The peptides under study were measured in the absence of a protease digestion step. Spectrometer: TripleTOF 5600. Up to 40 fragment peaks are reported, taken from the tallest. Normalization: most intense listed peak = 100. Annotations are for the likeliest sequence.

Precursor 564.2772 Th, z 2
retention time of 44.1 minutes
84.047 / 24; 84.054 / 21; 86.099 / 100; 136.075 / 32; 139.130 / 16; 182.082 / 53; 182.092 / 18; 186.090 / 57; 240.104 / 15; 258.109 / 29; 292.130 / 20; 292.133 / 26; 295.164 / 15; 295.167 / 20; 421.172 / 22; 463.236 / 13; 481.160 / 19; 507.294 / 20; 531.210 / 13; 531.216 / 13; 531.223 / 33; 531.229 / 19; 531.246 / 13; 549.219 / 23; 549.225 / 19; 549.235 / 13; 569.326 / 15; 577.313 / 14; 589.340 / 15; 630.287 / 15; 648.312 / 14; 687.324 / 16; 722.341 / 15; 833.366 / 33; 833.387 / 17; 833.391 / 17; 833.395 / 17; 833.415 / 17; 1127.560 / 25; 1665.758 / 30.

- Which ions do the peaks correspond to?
  86.099: Imm-L/I, 182.082: y1, 531.223: b4-H2O, 136.075: Imm-Y, 258.109: b2, 421.172: b3, 833.387: b7, 295.164: y2, 630.287: b5-H2O, 549.235: b4

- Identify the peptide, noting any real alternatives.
  1. QEYQVGQLY | very strong

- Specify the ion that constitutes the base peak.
  That's Imm-L/I at m/z 86.099, in other words the immonium ion of leucine or isoleucine.